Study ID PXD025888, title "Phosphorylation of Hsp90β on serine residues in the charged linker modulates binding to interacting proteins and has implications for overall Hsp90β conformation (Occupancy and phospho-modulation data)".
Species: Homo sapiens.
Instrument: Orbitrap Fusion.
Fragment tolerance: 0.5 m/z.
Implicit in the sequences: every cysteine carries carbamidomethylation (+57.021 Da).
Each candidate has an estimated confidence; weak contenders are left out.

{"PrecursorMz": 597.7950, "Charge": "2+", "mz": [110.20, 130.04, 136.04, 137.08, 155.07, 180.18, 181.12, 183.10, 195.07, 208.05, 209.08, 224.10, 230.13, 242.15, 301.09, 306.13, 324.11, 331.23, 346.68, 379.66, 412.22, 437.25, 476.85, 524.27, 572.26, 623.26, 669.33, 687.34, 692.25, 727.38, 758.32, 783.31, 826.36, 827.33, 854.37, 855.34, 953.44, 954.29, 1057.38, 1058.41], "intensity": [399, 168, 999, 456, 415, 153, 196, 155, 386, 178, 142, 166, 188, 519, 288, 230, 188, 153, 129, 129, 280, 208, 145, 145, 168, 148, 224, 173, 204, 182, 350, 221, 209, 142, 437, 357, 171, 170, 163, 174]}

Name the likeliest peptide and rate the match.
HGELWCAVSK[Label:13C(6)15N(2)]
Confidence in the match: 0.99
Next best: none in contention

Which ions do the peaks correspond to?
* 242.15 = y2
* 854.37 = b7
* 155.07 = y1
* 195.07 = b2
* 758.32 = y6
* 412.22 = y4
* 306.13 = b3-H2O
* 783.31 = b6
* 826.36 = a7
* 437.25 = b4
* 324.11 = b3
* 953.44 = b8
* 572.26 = y5
* 224.10 = y2-H2O
* 1057.38 = y9
* 623.26 = b5
* 379.66 = y6++

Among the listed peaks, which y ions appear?
y1, y2, y4, y5, y6 and y9.